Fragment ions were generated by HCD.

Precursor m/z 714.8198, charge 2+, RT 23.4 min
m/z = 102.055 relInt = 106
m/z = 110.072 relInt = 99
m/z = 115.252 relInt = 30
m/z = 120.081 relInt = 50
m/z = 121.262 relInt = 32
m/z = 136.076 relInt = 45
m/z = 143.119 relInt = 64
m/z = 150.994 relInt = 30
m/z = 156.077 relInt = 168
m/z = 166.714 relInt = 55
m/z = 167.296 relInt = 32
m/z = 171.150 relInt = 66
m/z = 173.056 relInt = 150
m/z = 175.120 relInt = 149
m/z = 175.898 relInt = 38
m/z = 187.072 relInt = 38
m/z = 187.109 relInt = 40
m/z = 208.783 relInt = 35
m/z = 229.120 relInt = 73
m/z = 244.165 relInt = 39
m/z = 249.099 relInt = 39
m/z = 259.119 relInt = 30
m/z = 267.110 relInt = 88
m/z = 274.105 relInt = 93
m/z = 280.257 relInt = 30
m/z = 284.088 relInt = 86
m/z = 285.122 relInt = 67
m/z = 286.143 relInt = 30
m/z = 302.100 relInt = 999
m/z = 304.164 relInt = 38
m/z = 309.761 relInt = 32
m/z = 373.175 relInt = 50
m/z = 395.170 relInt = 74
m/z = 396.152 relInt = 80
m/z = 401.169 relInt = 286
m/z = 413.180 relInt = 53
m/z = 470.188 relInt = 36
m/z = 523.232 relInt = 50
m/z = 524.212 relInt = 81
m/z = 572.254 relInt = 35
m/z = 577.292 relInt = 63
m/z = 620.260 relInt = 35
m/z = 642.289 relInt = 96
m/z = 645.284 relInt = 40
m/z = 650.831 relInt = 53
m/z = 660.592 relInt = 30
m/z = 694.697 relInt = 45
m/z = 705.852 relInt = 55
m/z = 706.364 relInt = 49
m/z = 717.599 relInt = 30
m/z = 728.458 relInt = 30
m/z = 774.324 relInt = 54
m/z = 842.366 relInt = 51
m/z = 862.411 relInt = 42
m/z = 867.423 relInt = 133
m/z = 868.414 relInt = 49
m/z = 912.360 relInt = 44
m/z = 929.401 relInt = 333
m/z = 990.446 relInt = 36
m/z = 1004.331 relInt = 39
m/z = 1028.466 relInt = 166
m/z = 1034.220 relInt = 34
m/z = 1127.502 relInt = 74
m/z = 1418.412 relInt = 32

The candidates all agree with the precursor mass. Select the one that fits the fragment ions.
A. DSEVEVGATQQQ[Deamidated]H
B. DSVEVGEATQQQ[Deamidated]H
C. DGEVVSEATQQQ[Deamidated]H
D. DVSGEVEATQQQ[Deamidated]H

C: DGEVVSEATQQQ[Deamidated]H. Matched b and y ions per candidate: 4 for A, 6 for B, 10 for C and 6 for D.

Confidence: very high
Labelled peaks:
mz,ion
156.077,y1
285.122,y2
413.180,y3
642.289,y5
842.366,y7
929.401,y8
1028.466,y9
173.056,b2
302.100,b3
401.169,b4
267.110,y2-H2O
395.170,y3-H2O
396.152,y3-NH3
523.232,y4-H2O
524.212,y4-NH3
284.088,b3-H2O
274.105,a3
373.175,a4
187.072,int. GE
187.109,int. VS
229.120,int. EV
286.143,int. GEV
102.055,imm(E)
110.072,imm(H)